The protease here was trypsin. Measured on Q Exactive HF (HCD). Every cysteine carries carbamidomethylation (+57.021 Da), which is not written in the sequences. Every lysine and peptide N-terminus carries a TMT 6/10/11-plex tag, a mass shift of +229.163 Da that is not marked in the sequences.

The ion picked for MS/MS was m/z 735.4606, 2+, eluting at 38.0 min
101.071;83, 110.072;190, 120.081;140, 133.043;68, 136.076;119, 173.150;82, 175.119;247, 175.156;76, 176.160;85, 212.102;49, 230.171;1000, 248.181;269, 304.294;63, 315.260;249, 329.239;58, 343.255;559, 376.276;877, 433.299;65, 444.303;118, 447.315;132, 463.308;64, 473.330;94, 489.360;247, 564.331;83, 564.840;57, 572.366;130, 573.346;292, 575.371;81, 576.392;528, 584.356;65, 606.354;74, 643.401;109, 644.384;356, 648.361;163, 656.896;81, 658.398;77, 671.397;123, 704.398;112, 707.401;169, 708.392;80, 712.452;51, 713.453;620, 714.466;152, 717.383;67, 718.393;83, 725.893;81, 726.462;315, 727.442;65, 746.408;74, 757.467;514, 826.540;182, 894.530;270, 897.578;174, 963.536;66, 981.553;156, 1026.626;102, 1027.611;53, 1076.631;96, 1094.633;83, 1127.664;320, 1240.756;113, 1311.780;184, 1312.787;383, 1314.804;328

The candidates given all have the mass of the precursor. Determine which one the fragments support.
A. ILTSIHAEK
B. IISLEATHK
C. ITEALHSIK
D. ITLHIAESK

C - ITEALHSIK. Compare the matched b and y ions: 5 for A, 5 for B, 17 for C and 8 for D.

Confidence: 99%
Annotation: 376.276 [y1 +K]; 489.360 [y2 +I]; 576.392 [y3 +S]; 713.453 [y4 +H]; 826.540 [y5 +L]; 897.578 [y6 +A]; 1026.626 [y7 +E]; 1127.664 [y8 +T]; 564.331 [y8++]; 343.255 [b1 +I]; 444.303 [b2 +T]; 573.346 [b3 +E]; 644.384 [b4 +A]; 757.467 [b5 +L]; 894.530 [b6 +H]; 981.553 [b7 +S]; 1094.633 [b8 +I]; 1076.631 [b8-H2O]; 315.260 [a1]; 726.462 [p-H2O++]; 110.072 [immonium H]; 230.171 [tag ion]